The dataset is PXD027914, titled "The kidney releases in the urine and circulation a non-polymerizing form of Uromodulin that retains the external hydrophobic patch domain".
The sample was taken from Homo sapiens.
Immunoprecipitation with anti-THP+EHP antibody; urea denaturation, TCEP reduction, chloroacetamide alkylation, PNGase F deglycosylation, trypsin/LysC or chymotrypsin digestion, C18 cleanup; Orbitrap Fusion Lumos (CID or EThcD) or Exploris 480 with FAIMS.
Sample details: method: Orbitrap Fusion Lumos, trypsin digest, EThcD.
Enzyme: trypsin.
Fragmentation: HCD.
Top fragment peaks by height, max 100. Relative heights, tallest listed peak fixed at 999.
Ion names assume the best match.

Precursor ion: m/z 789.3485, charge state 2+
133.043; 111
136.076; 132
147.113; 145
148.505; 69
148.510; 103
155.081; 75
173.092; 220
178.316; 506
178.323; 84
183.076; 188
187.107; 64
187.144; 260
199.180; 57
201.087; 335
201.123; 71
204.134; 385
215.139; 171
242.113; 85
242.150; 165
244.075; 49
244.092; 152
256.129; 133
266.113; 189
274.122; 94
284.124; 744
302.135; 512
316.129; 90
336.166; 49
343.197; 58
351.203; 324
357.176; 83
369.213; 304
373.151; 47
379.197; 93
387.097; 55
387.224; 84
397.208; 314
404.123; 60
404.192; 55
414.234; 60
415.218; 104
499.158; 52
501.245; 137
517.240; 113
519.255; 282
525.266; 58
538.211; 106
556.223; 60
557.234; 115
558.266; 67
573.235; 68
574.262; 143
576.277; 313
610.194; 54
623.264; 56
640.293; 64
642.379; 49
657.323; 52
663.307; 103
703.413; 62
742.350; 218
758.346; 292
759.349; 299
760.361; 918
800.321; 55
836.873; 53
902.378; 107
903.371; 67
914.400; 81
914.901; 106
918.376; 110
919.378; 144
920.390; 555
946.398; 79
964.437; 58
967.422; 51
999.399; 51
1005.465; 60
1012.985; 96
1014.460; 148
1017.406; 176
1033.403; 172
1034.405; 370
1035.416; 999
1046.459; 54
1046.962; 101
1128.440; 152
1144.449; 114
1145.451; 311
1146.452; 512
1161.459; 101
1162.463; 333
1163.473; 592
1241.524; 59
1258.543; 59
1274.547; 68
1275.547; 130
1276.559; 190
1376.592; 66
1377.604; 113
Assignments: 147.113 (y1 +K), 204.134 (y2 +G), 519.255 (y4 +PW(+31.99)), 576.277 (y5 +G), 663.307 (y6 +S), 760.361 (y7 +P), 920.390 (y8 +C(+57.02)), 1035.416 (y9 +D), 1163.473 (y10 +Q), 1276.559 (y11 +L), 1377.604 (y12 +T), 201.087 (b2 +EA), 302.135 (b3 +T), 415.218 (b4 +L), 187.107 (y2-NH3), 404.192 (y3-H2O), 501.245 (y4-H2O), 742.350 (y7-H2O), 902.378 (y8-H2O), 903.371 (y8-NH3), 1017.406 (y9-H2O), 1146.452 (y10-NH3), 573.235 (y10-H2O(2+)), 1258.543 (y11-H2O), 183.076 (b2-H2O), 284.124 (b3-H2O), 397.208 (b4-H2O), 525.266 (b5-H2O), 640.293 (b6-H2O), 800.321 (b7-H2O), 173.092 (a2), 387.224 (a4), 155.081 (internal-GP), 187.144 (internal-TL-CO), 215.139 (internal-TL), 242.113 (internal-PSG), 242.150 (internal-LQ), 244.092 (internal-QD), 316.129 (internal-PW(+31.99)), 343.197 (internal-TLQ), 357.176 (internal-LQD), 373.151 (internal-GPW(+31.99)), 404.123 (internal-QDC(+57.02)), 414.234 (internal-ATLQ), 557.234 (internal-PSGPW(+31.99)), 133.043 (C(cam) immonium)
Top hit: EATLQDC(+57.02)PSGPW(+31.99)GK (prob. 90%)
Theoretical neutral mass: 1576.6828 Da
Error: -0.2 ppm
Cleavages seen: 11 of 13
Protein match: CD5 antigen-like (CD5L, O43866)
Taxon: Homo sapiens